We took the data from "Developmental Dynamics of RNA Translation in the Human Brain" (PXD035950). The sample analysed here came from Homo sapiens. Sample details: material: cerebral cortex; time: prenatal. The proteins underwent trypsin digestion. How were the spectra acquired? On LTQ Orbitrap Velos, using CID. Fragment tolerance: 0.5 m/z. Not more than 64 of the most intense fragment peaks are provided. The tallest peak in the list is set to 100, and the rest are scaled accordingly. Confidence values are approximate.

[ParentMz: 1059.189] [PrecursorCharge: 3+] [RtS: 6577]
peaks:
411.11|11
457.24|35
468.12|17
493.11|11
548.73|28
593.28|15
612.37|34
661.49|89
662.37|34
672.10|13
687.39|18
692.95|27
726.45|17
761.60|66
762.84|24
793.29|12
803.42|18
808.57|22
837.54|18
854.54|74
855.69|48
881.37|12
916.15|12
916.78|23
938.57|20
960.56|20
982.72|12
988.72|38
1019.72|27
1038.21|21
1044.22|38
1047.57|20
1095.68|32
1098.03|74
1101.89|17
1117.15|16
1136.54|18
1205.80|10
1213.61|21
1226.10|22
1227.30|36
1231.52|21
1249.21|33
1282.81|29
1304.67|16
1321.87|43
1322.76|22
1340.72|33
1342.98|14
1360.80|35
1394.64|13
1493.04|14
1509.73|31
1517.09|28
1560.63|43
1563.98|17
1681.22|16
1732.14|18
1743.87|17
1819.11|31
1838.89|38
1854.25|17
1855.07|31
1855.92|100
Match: LDLDN(deam)SGSLSVEEFM(ox)SLPELQQNPLVQR
Conf.: 75%
Other possibilities: none found
Fragment ions: 661.49 y11^2; 854.54 y7; 761.60 y13^2; 855.69 y7 M+1; 1321.87 y11; 457.24 b4; 612.37 y5; 1095.68 y9; 1855.07 b17; 1282.81 b23^2; 1322.76 y11 M+1; 1231.52 b12; 1213.61 b12-H2O; 803.42 b8; 837.54 y7-NH3; 726.45 y6; 1304.67 y11-NH3; 982.72 y8